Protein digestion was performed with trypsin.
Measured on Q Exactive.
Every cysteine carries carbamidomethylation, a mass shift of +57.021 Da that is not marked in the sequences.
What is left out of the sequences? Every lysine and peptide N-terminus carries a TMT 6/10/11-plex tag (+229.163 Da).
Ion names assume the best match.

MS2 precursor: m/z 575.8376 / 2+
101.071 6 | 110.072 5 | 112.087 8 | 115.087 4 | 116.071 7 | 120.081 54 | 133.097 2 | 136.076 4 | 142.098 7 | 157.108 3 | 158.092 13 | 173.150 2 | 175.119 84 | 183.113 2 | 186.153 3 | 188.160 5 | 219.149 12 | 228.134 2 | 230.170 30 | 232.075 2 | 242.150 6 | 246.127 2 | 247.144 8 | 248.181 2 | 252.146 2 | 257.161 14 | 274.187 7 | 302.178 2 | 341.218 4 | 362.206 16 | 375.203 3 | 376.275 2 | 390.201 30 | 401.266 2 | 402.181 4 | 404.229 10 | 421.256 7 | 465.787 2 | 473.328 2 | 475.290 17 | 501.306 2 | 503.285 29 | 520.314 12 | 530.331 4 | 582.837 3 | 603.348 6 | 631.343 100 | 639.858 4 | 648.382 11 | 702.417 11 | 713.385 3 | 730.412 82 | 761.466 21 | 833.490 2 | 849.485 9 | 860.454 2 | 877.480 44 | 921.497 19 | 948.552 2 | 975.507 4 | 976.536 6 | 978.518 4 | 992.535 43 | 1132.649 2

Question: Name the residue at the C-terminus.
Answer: The residue is arginine (R).

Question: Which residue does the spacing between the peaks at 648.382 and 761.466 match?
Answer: The residue matching the gap of 113.084 is leucine or isoleucine (L/I), residue mass 113.084.

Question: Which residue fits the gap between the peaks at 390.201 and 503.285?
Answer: Between the peaks lies a gap of 113.084, matching leucine or isoleucine (L/I), for which the residue mass is 113.084.

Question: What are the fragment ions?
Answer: y1 +R (175.12), y2 +V (274.19), y3 +F (421.26), y5 +QV (648.38), y6 +I (761.47), b1 +C (390.20), b2 +I (503.29), b3 +Q (631.34), b4 +V (730.41), b5 +F (877.48), y1-H2O (157.11), y1-NH3 (158.09), y2-NH3 (257.16), y3-NH3 (404.23), b4-NH3 (713.39), b5-NH3 (860.45), a1 (362.21), a2 (475.29), a3 (603.35), a4 (702.42), a5 (849.49), internal VF-CO (219.15), internal QV (228.13), internal IQ (242.15), internal VF (247.14), internal IQV (341.22), internal QVF (375.20), imm Q (101.07), imm R-NH3 (112.09), imm F (120.08), whole tag (230.17)

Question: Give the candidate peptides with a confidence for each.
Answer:
#1 CIQVFVR (0.90)

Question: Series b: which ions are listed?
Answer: b1, b2, b3, b4 and b5.